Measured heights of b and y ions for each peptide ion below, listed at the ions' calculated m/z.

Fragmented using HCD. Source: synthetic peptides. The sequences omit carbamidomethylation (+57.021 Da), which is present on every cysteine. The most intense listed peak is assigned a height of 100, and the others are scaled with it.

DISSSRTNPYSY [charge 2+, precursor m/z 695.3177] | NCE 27
(182.081,29) <y(1)>
(229.118,33) <b(2)>
(269.113,63) <y(2)>
(316.150,7) <b(3)>
(403.182,1) <b(4)>
(431.207,15) <b(8)++>
(432.177,3) <y(3)>
(479.733,20) <b(9)++>
(529.229,28) <y(4)>
(561.265,7) <b(10)++>
(581.262,1) <y(10)++>
(604.781,15) <b(11)++>
(643.272,2) <y(5)>
(646.315,7) <b(6)>
(744.320,1) <y(6)>
(747.363,13) <b(7)>
(861.406,100) <b(8)>
(900.421,3) <y(7)>
(958.459,1) <b(9)>
(987.453,6) <y(8)>
(1074.485,12) <y(9)>
(1121.522,45) <b(10)>
(1161.517,47) <y(10)>
(1208.554,11) <b(11)>

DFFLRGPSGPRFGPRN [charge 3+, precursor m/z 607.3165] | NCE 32
(133.061,26) <y(1)>
(263.103,71) <b(2)>
(386.215,6) <y(3)>
(410.171,34) <b(3)>
(422.233,6) <y(7)++>
(443.236,20) <y(4)>
(450.744,10) <y(8)++>
(494.260,4) <y(9)++>
(542.786,11) <y(10)++>
(571.297,100) <y(11)++>
(590.305,34) <y(5)>
(615.823,21) <b(11)++>
(679.356,16) <b(5)>
(689.357,42) <b(12)++>
(717.867,24) <b(13)++>
(736.378,11) <b(6)>
(766.394,10) <b(14)++>
(920.462,9) <b(8)>
(977.484,10) <b(9)>

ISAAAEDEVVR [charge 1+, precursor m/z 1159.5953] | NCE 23
(175.119,31) <y(1)>
(373.256,17) <y(3)>
(502.298,100) <y(4)>
(617.325,28) <y(5)>
(787.347,6) <b(8)>
(886.415,10) <b(9)>
(888.442,6) <y(8)>
(959.479,7) <y(9)>
(985.484,6) <b(10)>

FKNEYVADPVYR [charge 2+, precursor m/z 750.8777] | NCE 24
(175.119,6) <y(1)>
(276.171,40) <b(2)>
(338.182,3) <y(2)>
(390.214,12) <b(3)>
(519.256,17) <b(4)>
(534.303,100) <y(4)>
(613.296,1) <y(10)++>
(649.330,19) <y(5)>
(677.344,16) <y(11)++>
(682.320,21) <b(5)>
(720.367,47) <y(6)>
(781.388,24) <b(6)>
(819.436,44) <y(7)>
(852.425,10) <b(7)>
(967.452,50) <b(8)>
(982.499,40) <y(8)>
(1111.542,18) <y(9)>
(1163.573,2) <b(10)>
(1225.585,66) <y(10)>
(1326.636,3) <b(11)>

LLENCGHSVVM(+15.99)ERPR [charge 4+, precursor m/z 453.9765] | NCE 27
(175.119,9) <y(1)>
(227.175,12) <b(2)>
(376.198,6) <y(9)+++>
(448.548,9) <y(11)+++>
(486.563,21) <y(12)+++>
(495.263,10) <y(8)++>
(529.577,100) <y(13)+++>
(563.793,6) <y(9)++>
(567.272,69) <y(14)+++>
(592.304,17) <y(10)++>
(672.319,14) <y(11)++>
(729.340,14) <y(12)++>
(793.862,5) <y(13)++>

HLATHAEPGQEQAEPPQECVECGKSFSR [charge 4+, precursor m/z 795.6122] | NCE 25
(251.150,7) <b(2)>
(380.690,8) <b(7)++>
(421.203,1) <y(7)++>
(429.217,2) <b(8)++>
(457.728,1) <b(9)++>
(496.251,1) <y(4)>
(521.757,11) <b(10)++>
(560.294,3) <b(5)>
(560.920,25) <y(14)+++>
(586.278,20) <b(11)++>
(615.274,1) <y(10)++>
(631.331,4) <b(6)>
(650.307,26) <b(12)++>
(670.300,1) <y(17)+++>
(681.368,1) <y(6)>
(685.826,25) <b(13)++>
(750.347,52) <b(14)++>
(760.374,43) <b(7)>
(792.351,16) <y(13)++>
(798.874,2) <b(15)++>
(807.358,61) <y(21)+++>
(840.877,100) <y(14)++>
(850.373,1) <y(22)+++>
(905.398,17) <y(15)++>
(914.448,1) <b(9)>
(940.917,19) <y(16)++>
(970.441,3) <y(8)>
(977.099,8) <y(26)+++>
(1004.946,11) <y(17)++>
(1014.794,1) <y(27)+++>
(1042.506,5) <b(10)>
(1069.468,11) <y(18)++>
(1162.008,2) <y(20)++>
(1171.549,1) <b(11)>
(1210.534,3) <y(21)++>
(1370.645,1) <b(13)>
(1499.687,5) <b(14)>